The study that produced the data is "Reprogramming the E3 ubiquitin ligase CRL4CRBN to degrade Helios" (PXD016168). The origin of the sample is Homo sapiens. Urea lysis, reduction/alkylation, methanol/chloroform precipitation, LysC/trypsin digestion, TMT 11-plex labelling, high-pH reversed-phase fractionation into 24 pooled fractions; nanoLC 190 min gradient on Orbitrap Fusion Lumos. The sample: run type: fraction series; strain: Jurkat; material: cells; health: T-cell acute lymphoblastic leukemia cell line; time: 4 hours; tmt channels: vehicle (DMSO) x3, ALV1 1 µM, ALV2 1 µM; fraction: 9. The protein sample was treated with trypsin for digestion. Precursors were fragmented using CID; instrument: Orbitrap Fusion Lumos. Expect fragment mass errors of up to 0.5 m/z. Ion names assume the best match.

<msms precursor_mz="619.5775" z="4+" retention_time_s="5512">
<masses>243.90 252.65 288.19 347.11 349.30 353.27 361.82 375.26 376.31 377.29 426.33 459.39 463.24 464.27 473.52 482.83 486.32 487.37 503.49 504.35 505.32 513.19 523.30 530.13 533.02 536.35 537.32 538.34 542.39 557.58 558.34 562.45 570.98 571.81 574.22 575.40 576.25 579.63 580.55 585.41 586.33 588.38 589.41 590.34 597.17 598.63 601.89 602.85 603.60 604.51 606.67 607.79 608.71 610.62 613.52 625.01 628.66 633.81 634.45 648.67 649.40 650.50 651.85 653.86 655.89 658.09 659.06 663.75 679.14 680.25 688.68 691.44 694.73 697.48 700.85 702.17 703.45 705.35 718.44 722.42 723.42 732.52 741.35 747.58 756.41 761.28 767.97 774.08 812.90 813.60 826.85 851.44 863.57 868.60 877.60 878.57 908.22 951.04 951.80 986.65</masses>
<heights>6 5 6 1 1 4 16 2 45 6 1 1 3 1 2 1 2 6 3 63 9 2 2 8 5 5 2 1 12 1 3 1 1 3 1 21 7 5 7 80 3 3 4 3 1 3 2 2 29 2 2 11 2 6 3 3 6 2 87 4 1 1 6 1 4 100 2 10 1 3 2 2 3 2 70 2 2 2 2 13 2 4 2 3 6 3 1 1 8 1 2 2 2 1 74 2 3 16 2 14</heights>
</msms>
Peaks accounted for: 376.31 y1 +K[TMT6plex], 504.35 y2 +Q, 575.40 y3 +A, 722.42 y4 +F, 361.82 y4²⁺, 655.89 b9²⁺, 756.41 b11²⁺ +SN, 812.90 b12²⁺ +L, 542.39 b12³⁺, 877.60 b13²⁺ +E, 585.41 b13³⁺, 951.04 b14²⁺ +F, 634.45 b14³⁺, 986.65 b15²⁺ +A, 658.09 b15³⁺, 700.85 b16³⁺ +Q, 377.29 y1 iso1, 505.32 y2 iso1, 576.25 y3 iso1, 723.42 y4 iso1
Putative peptide: [TMT6plex]-VFC[Carbamidomethyl]GHEHTLSNLEFAQK[TMT6plex], probability 0.99
Mods: a TMT 6/10/11-plex tag on the N-terminus, carbamidomethylation on C3 and a TMT 6/10/11-plex tag on K17; Calculated monoisotopic mass: 2474.2782 Da; Precursor error: +1.1 ppm; Intensity explained: 72%; Bonds covered: 7 of 16